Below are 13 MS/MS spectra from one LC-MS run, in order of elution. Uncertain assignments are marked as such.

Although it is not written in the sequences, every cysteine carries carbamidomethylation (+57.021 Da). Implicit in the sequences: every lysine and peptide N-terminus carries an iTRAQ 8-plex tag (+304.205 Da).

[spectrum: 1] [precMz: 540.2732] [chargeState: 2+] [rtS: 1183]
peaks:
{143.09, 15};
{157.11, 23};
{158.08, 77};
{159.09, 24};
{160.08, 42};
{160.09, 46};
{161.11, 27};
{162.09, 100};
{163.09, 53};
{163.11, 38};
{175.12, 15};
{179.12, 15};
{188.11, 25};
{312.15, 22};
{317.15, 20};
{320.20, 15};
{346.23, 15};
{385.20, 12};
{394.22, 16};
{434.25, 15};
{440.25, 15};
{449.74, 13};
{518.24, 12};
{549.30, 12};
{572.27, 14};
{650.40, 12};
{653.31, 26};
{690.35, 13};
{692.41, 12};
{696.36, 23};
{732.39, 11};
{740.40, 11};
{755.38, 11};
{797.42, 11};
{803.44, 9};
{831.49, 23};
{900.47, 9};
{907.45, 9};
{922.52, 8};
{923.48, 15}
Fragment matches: none made
Proposed peptide: unknown
Neutral mass: 1078.532 Da

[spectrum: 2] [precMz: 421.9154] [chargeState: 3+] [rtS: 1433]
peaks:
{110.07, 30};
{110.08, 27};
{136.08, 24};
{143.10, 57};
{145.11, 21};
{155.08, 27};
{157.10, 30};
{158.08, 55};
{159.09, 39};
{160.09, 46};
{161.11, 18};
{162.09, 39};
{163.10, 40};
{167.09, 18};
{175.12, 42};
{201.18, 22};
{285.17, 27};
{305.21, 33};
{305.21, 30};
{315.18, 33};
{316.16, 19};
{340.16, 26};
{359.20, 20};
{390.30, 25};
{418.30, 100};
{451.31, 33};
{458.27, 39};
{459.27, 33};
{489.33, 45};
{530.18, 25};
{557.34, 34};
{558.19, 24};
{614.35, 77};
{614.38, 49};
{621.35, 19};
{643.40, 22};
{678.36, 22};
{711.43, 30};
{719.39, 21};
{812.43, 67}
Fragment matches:
- 175.12: y1
- 305.21: intact tag
- 359.20: y3-CH4SO
- 390.30: a1
- 418.30: b1
- 458.27: y4-CH4SO
- 489.33: b2
- 621.35: y5
- 643.40: b4
- 678.36: y6
Proposed peptide: IAPGVVTM(ox)R
Confidence in the match: 65%
Neutral mass: 1262.724 Da

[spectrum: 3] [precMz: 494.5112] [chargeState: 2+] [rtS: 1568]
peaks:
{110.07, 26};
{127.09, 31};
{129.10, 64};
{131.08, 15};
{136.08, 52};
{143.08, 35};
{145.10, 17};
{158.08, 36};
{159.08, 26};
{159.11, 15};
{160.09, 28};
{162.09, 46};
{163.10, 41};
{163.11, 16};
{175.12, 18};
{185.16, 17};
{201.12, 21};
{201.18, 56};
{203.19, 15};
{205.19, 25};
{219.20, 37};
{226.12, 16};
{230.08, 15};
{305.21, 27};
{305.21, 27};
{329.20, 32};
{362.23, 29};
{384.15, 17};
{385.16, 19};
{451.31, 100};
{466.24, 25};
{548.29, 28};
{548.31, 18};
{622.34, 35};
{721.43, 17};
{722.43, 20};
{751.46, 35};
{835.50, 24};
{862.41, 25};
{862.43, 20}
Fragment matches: none made
Proposed peptide: unknown
Neutral mass: 987.008 Da

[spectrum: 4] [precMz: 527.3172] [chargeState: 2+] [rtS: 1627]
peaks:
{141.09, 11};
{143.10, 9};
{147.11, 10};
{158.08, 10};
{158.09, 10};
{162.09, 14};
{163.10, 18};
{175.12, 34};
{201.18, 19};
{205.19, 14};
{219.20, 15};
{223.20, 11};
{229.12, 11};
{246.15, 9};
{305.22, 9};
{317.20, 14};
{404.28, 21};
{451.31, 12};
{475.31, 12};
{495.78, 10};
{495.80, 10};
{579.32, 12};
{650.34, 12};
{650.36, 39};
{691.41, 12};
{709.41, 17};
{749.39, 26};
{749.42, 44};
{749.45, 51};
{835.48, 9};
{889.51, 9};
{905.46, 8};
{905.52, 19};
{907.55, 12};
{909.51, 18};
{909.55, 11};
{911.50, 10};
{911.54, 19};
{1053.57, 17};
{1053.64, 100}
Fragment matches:
- 158.09: y1-NH3
- 175.12: y1
- 229.12: y2-NH3
- 246.15: y2
- 404.28: b1
- 475.31: b2
- 579.32: y5
- 650.36: y6
- 691.41: b4-H2O
- 709.41: b4
Proposed peptide: VAFSVAR
Confidence in the match: 80%
Neutral mass: 1052.620 Da

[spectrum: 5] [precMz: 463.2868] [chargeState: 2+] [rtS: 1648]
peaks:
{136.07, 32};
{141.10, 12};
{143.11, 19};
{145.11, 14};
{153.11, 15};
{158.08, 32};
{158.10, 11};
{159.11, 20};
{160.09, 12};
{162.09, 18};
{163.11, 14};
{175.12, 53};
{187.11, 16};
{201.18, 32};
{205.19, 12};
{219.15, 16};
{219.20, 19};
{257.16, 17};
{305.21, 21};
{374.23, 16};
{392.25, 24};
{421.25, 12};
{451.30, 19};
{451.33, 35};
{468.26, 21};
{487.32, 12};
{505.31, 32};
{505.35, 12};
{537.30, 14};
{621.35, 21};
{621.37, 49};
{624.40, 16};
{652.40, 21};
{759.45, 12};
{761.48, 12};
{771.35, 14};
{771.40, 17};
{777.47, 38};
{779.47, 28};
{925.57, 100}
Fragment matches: none made
Proposed peptide: no peptide assigned
Neutral mass: 924.559 Da

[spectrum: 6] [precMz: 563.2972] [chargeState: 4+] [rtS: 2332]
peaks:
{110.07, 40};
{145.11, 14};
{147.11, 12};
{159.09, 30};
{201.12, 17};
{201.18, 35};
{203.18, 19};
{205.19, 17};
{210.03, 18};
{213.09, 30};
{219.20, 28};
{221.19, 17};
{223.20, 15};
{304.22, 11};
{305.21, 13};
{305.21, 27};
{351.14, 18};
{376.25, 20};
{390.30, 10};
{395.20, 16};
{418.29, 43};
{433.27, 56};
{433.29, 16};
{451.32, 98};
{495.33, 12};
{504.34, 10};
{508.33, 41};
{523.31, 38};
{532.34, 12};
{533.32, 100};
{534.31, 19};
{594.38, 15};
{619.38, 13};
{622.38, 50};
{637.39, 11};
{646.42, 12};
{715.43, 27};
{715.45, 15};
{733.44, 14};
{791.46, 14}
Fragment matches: none made
Proposed peptide: unknown
Neutral mass: 2249.160 Da

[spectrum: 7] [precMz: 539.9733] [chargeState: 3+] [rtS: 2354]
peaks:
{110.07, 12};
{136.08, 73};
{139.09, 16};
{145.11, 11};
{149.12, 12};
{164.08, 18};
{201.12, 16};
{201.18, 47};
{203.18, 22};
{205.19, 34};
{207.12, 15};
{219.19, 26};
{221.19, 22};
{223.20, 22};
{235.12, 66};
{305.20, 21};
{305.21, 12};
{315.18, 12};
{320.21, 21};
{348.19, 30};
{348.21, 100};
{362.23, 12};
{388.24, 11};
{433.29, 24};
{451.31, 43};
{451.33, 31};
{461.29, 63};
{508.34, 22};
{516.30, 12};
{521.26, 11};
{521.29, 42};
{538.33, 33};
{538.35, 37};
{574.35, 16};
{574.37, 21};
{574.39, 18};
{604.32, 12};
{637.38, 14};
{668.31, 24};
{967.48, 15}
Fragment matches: none made
Proposed peptide: not identified
Neutral mass: 1616.898 Da

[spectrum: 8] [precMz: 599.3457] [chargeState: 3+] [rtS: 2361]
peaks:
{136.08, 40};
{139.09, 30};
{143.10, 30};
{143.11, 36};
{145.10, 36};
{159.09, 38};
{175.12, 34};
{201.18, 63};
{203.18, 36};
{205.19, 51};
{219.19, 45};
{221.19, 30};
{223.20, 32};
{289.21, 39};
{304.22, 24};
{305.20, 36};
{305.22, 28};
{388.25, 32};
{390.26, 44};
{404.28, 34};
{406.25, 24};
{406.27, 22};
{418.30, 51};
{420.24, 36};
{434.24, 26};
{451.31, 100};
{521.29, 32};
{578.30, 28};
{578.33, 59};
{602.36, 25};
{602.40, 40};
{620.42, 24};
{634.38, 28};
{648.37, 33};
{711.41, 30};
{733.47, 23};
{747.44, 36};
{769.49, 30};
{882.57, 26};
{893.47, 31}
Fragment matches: none made
Proposed peptide: unidentified
Neutral mass: 1795.015 Da

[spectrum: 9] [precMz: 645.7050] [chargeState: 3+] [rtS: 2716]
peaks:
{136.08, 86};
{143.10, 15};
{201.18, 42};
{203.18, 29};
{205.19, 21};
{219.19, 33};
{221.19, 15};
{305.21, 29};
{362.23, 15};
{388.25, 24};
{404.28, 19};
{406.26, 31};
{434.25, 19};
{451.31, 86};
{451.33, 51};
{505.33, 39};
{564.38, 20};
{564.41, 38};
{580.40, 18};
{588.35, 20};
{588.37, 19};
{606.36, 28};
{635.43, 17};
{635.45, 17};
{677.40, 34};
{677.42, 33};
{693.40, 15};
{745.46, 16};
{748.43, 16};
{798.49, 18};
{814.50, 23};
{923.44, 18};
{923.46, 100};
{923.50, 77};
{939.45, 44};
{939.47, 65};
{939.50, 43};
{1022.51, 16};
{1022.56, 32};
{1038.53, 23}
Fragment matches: none made
Proposed peptide: not identified
Neutral mass: 1934.093 Da

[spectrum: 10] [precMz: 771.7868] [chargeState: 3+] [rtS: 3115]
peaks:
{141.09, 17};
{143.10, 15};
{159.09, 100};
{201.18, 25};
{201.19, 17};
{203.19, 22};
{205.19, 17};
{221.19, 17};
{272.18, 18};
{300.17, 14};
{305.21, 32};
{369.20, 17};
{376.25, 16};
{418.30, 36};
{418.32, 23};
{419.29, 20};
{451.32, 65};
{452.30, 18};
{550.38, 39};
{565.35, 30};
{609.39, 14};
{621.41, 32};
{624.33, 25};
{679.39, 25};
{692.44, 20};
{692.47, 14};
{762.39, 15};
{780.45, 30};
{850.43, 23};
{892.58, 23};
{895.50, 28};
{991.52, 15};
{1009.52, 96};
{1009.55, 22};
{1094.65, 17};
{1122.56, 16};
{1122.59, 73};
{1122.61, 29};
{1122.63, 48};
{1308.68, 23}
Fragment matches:
- 376.25: b1
- 419.29: a2
- 451.32: y1
- 550.38: y2
- 1122.63: b8
Proposed peptide: AAFAPFGRISDARVVK
Confidence in the match: 45%
Also possible: IFNTNNLWISLAAVK as its M+1 isotope [5%]
Neutral mass: 2312.339 Da

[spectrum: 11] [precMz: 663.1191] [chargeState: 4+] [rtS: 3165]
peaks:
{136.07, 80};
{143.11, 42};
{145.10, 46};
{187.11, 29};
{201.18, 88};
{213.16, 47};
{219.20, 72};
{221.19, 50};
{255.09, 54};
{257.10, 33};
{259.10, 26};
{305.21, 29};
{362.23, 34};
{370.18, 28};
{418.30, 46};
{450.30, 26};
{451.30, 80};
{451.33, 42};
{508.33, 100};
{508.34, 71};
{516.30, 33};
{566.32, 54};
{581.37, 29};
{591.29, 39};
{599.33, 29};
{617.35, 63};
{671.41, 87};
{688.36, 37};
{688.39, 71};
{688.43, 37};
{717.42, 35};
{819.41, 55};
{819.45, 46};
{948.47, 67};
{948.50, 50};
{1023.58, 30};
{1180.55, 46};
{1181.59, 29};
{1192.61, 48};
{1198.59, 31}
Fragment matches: none made
Proposed peptide: not identified
Neutral mass: 2648.447 Da

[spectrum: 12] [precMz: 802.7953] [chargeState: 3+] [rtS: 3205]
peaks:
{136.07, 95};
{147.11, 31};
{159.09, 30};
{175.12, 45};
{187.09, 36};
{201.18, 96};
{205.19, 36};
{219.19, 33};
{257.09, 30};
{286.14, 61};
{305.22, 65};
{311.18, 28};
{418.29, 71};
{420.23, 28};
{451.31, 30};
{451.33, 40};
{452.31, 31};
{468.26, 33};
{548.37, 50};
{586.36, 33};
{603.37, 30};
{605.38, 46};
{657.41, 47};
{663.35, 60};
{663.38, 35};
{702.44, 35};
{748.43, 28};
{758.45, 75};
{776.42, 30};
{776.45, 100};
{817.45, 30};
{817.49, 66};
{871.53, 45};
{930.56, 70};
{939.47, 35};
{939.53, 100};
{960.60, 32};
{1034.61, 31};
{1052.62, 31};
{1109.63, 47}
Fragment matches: none made
Proposed peptide: no confident match
Neutral mass: 2405.364 Da

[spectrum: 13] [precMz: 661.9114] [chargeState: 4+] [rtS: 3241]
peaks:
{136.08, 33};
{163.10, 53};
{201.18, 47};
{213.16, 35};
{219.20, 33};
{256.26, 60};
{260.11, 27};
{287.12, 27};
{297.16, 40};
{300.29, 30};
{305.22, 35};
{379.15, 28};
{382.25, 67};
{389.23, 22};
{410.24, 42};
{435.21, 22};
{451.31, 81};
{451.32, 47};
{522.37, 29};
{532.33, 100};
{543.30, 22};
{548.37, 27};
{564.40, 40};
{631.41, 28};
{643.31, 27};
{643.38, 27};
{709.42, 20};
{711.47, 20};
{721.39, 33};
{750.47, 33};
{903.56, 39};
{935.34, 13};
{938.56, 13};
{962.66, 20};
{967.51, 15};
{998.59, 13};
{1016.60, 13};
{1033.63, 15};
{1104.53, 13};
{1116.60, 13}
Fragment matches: none made
Proposed peptide: no reliable match
Neutral mass: 2643.616 Da

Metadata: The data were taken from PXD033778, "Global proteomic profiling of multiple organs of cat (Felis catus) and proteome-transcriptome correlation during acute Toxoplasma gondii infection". The material is from Felis catus. enzyme=trypsin. Which instrument? TripleTOF 5600.